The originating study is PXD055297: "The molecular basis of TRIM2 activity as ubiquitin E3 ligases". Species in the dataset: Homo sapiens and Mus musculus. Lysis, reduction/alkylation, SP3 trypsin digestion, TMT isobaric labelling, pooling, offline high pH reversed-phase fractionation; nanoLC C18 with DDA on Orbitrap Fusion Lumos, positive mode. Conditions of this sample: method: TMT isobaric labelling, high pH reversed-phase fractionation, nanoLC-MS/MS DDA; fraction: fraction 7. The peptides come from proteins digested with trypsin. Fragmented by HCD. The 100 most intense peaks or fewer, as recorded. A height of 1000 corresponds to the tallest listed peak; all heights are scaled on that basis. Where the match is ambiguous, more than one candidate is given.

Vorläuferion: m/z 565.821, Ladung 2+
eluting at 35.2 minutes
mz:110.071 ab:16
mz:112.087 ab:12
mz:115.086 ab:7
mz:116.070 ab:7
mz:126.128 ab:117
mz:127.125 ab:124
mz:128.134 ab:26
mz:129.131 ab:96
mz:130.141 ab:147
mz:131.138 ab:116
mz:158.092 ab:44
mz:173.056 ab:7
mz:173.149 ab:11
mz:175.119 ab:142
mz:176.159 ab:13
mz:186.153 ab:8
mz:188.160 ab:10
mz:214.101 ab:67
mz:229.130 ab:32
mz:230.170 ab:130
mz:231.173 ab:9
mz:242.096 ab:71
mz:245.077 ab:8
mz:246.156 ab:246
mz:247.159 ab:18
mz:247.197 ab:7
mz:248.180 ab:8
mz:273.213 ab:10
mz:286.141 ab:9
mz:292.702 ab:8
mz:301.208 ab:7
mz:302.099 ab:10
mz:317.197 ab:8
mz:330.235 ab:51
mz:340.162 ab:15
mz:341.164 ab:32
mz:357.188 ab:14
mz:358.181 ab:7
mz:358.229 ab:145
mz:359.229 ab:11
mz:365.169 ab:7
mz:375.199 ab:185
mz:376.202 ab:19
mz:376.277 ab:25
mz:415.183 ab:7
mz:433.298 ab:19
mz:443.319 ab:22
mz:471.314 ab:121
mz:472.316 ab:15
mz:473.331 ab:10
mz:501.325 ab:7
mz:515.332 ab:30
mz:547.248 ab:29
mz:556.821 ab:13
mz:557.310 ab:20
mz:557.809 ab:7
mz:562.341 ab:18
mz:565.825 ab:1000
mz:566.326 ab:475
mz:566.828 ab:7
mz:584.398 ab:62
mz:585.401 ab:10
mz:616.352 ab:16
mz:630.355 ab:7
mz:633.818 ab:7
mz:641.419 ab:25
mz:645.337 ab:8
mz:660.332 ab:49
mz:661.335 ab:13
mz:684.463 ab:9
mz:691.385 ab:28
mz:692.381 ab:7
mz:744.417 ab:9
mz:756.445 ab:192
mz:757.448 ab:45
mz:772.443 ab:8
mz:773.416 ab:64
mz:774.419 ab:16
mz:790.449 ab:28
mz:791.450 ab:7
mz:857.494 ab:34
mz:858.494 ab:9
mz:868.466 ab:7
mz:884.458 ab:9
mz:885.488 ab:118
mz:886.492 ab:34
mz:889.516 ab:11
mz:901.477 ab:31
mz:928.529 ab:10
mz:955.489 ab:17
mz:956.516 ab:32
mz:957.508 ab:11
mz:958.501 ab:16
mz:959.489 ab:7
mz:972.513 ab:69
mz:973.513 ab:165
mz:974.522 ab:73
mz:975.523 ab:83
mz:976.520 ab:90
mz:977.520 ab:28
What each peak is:
y1: 175.119
y2: 246.156
y3: 375.199
y5: 547.248
y6: 660.332
y7: 773.416
b1: 358.229
b2: 471.314
b3: 584.398
b4: 641.419
b5: 756.445
b6: 885.488
y1-NH3: 158.092
y2-NH3: 229.130
y3-H2O: 357.188
b6-NH3: 868.466
a1: 330.235
a2: 443.319
a6: 857.494
prec-H2O^2+: 556.821
prec-NH3^2+: 557.310
prec^2+: 565.825
internal GD: 173.056
internal DE: 245.077
internal LGD: 286.141
internal GDE: 302.099
internal LGDE: 415.183
imm R-NH3: 112.087
whole tag: 230.170
tag reporter: 126.128
tag reporter: 127.125
tag reporter: 128.134
tag reporter: 129.131
tag reporter: 130.141
tag reporter: 131.138
whole tag isotope: 231.173
y2 isotope: 247.159
b1 isotope: 359.229
y3 isotope: 376.202
b2 isotope: 472.316
prec-NH3^2+ isotope: 557.809
prec^2+ isotope: 566.326
prec^2+ 2nd isotope: 566.828
b3 isotope: 585.401
y6 isotope: 661.335
b5 isotope: 757.448
y7 isotope: 774.419
a6 isotope: 858.494
b6 isotope: 886.492
Ranked matches:
* [TMT6plex]-QILGDEAR - 99%
PTMs: a TMT 6/10/11-plex tag on the N-terminus | Monoisotopic mass: 1129.6294 Da | Explained intensity: 77% | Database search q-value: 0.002 | Precursor neutral mass: 1129.627 Da | Specificity: one end was not made by the enzyme